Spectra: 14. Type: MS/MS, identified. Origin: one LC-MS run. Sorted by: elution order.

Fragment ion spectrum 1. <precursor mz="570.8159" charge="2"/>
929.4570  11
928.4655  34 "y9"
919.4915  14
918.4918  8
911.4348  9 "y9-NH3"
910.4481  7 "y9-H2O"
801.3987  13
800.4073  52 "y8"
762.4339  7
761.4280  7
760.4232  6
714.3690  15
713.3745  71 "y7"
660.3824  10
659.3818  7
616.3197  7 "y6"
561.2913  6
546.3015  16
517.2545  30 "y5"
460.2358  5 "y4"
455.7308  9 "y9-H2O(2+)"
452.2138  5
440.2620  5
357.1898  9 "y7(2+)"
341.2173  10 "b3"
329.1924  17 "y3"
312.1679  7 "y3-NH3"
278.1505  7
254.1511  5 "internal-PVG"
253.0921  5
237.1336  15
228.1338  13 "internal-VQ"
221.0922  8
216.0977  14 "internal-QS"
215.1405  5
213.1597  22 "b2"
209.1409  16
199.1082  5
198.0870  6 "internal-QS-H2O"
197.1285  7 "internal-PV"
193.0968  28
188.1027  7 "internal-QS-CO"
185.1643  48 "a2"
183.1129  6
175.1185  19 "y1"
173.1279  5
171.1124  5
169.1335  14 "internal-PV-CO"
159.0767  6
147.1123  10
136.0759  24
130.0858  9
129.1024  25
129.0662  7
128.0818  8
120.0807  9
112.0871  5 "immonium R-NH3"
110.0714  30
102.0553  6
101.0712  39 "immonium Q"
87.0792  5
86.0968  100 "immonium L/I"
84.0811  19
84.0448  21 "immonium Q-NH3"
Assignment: IVQSPVGMPGR
Confidence: secure, 99%
Competing matches: none
Elemental formula: C49H85N15O14S | Theoretical neutral mass: 1139.6121 Da | Intensity explained: 60% | Observed mass: 1139.617 Da

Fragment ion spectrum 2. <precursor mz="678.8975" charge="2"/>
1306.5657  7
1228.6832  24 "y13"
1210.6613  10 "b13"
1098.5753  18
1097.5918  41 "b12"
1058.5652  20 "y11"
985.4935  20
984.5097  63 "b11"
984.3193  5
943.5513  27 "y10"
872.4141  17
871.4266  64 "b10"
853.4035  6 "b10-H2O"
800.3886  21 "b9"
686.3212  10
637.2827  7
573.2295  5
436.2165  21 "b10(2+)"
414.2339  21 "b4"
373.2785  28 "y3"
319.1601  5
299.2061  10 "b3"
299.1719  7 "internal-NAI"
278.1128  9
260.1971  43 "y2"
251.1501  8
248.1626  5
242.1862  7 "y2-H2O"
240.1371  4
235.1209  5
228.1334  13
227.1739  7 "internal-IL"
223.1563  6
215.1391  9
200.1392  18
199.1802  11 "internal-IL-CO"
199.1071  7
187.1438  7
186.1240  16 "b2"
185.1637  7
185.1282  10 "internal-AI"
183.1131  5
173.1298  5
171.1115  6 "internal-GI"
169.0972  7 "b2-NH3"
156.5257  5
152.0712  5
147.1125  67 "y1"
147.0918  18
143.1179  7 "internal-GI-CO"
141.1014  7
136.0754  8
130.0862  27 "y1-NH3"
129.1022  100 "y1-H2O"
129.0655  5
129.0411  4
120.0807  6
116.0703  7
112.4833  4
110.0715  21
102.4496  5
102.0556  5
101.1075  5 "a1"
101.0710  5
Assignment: KGIDGGSANAILIK
Confidence: secure, 99%
Competing matches: none
Elemental formula: C59H105N17O19 | Theoretical neutral mass: 1355.7773 Da | Intensity explained: 69% | Observed mass: 1355.780 Da

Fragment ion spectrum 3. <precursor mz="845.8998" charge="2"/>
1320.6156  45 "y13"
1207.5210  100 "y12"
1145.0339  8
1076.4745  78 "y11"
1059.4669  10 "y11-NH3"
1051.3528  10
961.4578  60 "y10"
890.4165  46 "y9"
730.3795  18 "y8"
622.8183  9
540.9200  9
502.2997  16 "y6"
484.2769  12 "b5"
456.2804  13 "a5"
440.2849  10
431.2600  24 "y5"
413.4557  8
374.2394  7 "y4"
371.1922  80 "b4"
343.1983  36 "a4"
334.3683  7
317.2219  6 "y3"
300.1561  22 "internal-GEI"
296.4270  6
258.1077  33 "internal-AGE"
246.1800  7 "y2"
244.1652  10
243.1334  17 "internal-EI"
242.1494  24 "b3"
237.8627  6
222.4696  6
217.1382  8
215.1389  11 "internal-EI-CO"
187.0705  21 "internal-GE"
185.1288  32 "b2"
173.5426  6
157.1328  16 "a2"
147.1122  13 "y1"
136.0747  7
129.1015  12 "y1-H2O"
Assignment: LAGEIMDAC[+57.0215]NNAGGAVK
Confidence: secure, 99%
Competing matches: none
Elemental formula: C68H115N21O25S2 | Theoretical neutral mass: 1689.7814 Da | Intensity explained: 87% | Observed mass: 1689.785 Da

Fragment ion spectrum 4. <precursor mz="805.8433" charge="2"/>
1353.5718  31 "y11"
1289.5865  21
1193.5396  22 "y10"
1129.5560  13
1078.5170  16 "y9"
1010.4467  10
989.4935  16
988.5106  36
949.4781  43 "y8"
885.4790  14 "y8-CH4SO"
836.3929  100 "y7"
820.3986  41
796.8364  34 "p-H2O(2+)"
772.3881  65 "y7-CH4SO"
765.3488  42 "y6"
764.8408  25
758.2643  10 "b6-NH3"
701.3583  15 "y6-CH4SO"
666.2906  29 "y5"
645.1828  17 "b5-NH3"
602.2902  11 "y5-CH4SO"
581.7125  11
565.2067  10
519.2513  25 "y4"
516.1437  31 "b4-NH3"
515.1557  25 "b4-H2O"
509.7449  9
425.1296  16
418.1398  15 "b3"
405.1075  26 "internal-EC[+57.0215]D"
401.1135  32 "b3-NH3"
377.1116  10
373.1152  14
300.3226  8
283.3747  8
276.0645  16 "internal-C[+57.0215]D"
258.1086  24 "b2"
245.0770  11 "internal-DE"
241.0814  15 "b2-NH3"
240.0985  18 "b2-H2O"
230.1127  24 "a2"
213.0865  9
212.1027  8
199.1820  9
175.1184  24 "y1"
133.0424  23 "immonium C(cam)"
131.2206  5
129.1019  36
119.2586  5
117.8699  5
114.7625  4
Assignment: QEC[+57.0215]DEIAVM[+15.9949]SQER
Confidence: secure, 99%
Competing matches: none
Elemental formula: C62H103N19O27S2 | Theoretical neutral mass: 1609.6712 Da | Intensity explained: 70% | Observed mass: 1609.672 Da

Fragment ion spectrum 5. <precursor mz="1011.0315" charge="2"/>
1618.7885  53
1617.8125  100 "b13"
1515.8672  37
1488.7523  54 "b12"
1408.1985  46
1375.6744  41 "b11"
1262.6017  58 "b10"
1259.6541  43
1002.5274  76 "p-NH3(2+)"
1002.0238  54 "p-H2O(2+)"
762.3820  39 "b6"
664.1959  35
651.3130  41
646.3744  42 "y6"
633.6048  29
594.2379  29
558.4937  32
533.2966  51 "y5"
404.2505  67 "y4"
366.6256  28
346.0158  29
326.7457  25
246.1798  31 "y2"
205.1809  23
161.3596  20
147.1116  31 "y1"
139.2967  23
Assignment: RLEEAYKNEEILEGTVK
Confidence: probable, 90%
Competing matches: none
Elemental formula: C88H145N23O31 | Theoretical neutral mass: 2020.0477 Da | Intensity explained: 57% | Observed mass: 2020.048 Da

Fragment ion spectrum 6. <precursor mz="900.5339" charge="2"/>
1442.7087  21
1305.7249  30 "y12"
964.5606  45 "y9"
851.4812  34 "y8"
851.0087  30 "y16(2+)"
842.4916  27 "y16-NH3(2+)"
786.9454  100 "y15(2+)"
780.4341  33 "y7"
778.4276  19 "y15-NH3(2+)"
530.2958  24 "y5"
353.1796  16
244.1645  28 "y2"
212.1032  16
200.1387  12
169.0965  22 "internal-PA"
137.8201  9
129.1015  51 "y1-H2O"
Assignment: VKPAVNQVLAHIANTPK
Confidence: probable, 90%
Competing matches: none
Elemental formula: C81H138N24O22 | Theoretical neutral mass: 1799.0418 Da | Intensity explained: 86% | Observed mass: 1799.053 Da

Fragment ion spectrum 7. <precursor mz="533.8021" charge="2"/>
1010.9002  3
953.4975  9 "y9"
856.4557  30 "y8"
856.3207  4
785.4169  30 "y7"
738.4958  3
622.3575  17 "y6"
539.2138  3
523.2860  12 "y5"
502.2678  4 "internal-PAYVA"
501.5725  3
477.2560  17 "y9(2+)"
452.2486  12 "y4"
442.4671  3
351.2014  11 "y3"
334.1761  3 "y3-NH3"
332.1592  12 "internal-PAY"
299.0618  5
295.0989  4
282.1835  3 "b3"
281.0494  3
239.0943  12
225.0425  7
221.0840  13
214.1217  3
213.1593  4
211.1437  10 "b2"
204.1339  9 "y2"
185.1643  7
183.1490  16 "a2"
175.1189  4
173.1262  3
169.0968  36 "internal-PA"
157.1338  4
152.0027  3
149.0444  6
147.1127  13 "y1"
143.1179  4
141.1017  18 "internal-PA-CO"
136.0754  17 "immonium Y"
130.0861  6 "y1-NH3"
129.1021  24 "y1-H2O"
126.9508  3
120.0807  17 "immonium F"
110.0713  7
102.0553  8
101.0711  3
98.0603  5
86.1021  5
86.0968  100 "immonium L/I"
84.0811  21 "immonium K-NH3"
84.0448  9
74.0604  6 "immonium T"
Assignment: LPAYVATFGK
Confidence: secure, 99%
Competing matches: none
Elemental formula: C52H79N11O13 | Theoretical neutral mass: 1065.5859 Da | Intensity explained: 76% | Observed mass: 1065.590 Da

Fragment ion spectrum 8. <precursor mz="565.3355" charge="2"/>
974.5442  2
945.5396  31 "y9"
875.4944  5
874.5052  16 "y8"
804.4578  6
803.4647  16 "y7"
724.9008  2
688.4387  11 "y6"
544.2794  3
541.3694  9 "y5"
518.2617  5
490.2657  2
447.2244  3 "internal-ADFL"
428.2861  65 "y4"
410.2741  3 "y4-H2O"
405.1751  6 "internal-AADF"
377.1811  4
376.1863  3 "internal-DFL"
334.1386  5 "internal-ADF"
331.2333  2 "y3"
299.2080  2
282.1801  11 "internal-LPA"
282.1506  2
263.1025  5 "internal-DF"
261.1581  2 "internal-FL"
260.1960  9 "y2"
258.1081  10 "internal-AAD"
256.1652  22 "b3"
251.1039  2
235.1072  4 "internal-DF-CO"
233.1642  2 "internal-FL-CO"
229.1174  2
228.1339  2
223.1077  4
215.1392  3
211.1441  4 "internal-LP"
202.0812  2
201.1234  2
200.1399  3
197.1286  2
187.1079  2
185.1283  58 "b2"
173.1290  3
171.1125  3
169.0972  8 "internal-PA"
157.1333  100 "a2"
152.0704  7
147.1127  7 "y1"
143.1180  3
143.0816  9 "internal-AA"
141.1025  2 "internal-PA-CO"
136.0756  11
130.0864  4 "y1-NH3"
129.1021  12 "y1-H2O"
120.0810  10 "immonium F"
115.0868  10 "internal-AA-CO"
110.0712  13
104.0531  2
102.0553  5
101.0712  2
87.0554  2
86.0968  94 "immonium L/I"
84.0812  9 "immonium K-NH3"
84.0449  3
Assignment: AIAADFLPALK
Confidence: secure, 99%
Competing matches: none
Elemental formula: C54H88N12O14 | Theoretical neutral mass: 1128.6543 Da | Intensity explained: 84% | Observed mass: 1128.656 Da

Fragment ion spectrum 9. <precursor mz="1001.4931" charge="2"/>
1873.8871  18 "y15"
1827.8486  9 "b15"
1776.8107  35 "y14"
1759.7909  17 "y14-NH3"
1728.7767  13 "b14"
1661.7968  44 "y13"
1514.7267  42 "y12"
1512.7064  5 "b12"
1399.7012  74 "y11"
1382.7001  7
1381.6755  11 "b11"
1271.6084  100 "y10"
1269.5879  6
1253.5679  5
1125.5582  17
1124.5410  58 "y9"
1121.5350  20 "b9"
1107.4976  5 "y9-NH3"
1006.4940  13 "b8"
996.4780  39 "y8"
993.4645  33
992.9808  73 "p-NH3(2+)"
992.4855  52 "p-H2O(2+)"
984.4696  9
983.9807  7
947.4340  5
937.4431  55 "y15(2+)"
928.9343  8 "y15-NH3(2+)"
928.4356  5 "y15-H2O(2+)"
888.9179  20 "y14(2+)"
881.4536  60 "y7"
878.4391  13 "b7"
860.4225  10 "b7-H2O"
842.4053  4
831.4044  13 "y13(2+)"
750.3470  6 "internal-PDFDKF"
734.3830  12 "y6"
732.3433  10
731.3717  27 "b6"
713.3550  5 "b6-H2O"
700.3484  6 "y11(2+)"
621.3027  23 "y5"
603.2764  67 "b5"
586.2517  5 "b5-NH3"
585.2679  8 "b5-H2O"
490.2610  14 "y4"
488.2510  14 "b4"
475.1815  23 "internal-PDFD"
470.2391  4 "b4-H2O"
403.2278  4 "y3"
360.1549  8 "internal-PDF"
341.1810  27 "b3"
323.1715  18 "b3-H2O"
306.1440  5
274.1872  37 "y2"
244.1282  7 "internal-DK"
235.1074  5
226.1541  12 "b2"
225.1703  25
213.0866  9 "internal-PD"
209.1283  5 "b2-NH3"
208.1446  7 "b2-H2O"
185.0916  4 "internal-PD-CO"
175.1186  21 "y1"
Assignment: KPDFDKFQDFIMSEVR
Confidence: secure, 99%
Competing matches: none
Elemental formula: C91H136N22O27S | Theoretical neutral mass: 2000.9666 Da | Intensity explained: 90% | Observed mass: 2000.972 Da

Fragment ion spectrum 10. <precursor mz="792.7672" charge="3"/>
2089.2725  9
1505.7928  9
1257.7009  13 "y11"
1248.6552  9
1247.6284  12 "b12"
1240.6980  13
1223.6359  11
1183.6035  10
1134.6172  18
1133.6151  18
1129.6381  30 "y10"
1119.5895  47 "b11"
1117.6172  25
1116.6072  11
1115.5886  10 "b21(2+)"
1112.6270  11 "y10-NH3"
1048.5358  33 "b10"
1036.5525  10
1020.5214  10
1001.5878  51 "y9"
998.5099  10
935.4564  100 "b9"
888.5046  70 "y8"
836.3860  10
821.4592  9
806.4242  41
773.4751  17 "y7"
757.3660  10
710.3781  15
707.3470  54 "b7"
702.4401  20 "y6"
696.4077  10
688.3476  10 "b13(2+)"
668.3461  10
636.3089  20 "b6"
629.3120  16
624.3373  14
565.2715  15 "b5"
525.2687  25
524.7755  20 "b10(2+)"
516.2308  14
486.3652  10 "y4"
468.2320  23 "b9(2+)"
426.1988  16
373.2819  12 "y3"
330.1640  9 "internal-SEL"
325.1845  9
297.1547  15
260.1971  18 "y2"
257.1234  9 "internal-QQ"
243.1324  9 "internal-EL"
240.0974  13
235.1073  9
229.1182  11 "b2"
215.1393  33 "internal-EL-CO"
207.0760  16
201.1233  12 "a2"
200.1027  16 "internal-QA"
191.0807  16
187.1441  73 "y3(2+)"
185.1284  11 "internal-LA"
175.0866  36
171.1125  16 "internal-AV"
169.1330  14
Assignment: VEAHQAAVELAQQIDASELIIK
Confidence: secure, 99%
Competing matches: none
Elemental formula: C104H174N28O35 | Theoretical neutral mass: 2375.2696 Da | Intensity explained: 62% | Observed mass: 2375.280 Da

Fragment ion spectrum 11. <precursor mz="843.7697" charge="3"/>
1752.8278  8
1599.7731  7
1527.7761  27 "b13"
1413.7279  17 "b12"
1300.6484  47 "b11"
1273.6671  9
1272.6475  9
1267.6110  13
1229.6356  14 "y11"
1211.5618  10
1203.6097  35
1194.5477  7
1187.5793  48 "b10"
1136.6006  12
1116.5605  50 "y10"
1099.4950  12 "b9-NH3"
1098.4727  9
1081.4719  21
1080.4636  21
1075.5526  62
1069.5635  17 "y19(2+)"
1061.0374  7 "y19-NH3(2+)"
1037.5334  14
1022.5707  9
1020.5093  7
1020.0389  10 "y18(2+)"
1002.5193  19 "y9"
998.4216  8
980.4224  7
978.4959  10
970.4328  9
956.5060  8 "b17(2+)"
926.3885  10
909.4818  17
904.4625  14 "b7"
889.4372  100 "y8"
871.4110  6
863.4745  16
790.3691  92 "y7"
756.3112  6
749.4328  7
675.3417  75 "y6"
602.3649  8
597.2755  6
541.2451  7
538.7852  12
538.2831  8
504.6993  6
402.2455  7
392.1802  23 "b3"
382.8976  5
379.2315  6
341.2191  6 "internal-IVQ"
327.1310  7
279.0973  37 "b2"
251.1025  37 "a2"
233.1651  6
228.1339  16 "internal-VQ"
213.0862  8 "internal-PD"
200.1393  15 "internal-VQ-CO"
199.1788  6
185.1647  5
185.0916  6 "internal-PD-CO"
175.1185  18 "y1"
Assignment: DYIVQERPDAIINIVDGSNLER
Confidence: secure, 99%
Competing matches: none
Elemental formula: C109H177N31O38 | Theoretical neutral mass: 2528.2871 Da | Intensity explained: 62% | Observed mass: 2528.287 Da

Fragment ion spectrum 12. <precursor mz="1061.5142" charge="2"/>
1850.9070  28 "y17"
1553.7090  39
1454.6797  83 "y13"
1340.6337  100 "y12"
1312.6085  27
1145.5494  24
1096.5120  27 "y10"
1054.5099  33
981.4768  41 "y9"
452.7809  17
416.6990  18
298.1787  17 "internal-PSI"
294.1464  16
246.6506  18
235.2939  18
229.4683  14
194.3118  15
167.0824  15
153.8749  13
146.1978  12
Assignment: DGVPSIVNPFDGYALEMAAR
Confidence: probable, 90%
Competing matches: none
Elemental formula: C94H144N24O30S | Theoretical neutral mass: 2121.0201 Da | Intensity explained: 52% | Observed mass: 2121.014 Da

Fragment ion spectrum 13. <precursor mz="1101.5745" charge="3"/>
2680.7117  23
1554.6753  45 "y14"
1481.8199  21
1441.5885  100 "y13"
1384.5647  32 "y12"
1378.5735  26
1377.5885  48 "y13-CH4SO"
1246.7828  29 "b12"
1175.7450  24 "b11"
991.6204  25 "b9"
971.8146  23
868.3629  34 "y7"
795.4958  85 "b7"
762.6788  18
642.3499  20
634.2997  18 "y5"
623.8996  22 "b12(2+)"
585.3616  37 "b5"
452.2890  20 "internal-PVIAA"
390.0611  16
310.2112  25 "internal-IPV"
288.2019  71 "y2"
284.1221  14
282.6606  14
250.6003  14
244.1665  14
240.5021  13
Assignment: KIETLPIPVIAAINGFALGGGC[+57.0215]ELSM[+15.9949]AC[+57.0215]DIR
Confidence: probable, 90%
Competing matches: none
Elemental formula: C144H240N38O44S3 | Theoretical neutral mass: 3301.6873 Da | Intensity explained: 74% | Observed mass: 3301.702 Da

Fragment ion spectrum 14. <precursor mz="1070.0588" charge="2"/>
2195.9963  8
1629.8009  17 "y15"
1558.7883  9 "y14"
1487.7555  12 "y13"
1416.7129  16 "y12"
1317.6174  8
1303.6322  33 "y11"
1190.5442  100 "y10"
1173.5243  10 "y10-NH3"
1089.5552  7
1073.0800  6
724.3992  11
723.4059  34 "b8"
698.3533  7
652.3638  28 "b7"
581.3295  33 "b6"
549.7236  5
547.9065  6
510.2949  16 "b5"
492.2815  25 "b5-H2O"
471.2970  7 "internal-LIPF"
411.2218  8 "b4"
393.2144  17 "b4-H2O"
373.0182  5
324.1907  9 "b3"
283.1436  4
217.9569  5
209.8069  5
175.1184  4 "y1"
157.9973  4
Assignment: [-17.0265]-QVISVAAALIPFLENDDANR
Confidence: probable, 90%
Competing matches: none
Elemental formula: C95H151N25O31 | Theoretical neutral mass: 2138.1008 Da | Intensity explained: 83% | Observed mass: 2138.103 Da

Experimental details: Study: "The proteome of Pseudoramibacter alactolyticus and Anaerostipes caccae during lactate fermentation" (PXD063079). The study covers Anaerostipes caccae and Pseudoramibacter alactolyticus. Recorded for this sample: material: cells; time: mid-exponential phase. Peptides were produced with trypsin as the protease. The fragmentation method was HCD, and the measurements were made on Q Exactive.